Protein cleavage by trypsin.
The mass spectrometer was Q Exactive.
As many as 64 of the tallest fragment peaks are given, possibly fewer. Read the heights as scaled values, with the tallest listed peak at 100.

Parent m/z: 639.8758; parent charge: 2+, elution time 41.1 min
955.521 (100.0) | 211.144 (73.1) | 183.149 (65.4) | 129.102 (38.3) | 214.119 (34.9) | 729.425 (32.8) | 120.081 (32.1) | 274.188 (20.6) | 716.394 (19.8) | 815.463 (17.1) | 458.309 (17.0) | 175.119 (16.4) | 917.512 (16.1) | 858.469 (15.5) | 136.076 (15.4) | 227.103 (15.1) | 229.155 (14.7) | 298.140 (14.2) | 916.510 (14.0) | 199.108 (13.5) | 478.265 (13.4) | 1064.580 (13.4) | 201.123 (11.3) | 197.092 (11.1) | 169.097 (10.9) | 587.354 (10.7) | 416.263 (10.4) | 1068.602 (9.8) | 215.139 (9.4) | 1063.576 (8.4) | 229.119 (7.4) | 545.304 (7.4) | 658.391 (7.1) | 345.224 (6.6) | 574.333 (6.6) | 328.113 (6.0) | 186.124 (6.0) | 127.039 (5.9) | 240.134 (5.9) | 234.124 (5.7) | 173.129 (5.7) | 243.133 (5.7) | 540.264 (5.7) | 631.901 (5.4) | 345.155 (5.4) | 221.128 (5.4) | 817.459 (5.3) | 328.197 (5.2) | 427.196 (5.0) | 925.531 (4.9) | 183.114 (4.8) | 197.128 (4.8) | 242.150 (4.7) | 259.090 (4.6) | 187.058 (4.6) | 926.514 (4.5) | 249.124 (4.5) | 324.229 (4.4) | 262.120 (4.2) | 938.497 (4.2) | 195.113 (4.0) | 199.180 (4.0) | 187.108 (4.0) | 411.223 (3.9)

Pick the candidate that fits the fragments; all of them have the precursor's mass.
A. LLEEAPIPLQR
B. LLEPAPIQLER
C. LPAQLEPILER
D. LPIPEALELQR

D fits best. Matched b and y fragment ions: 2 for A, 3 for B, 3 for C and 11 for D.

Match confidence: secure
Explained peaks: 175.12: y1, 183.15: a2, 199.11: int. PE-CO, 211.14: b2, 215.14: int. LE-CO, 227.10: int. PE, 242.15: int. LQ, 243.13: int. LE, 298.14: int. PEA, 324.23: b3, 411.22: int. IPEA, 416.26: y3, 478.27: y8++, 540.26: int. PEALE, 545.30: y4, 574.33: y10-H2O++, 658.39: y5, 729.43: y6, 858.47: y7, 938.50: y8-NH3, 955.52: y8, 1068.60: y9